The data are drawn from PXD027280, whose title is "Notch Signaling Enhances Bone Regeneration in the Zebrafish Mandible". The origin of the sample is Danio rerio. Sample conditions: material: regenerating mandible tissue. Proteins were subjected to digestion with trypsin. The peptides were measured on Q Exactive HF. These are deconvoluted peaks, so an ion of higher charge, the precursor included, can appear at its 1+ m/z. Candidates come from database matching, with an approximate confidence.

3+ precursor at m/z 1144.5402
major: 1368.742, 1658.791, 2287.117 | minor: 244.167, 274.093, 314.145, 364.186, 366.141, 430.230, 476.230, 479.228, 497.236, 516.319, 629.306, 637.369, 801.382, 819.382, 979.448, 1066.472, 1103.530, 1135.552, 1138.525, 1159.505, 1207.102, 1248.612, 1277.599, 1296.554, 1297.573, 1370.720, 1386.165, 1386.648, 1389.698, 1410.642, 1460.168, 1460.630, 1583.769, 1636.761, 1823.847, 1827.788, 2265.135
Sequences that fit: {"QANSLM[Oxidation]DEDFSSSEAQAHVPEVEGILDLAGGAK": 0.60}
Labelled peaks: 1368.742 y14; 2265.135 y23; 1386.165 y27(2+); 1138.525 precursor-18(3+); 497.236 b5-17; 516.319 y6; 314.145 b3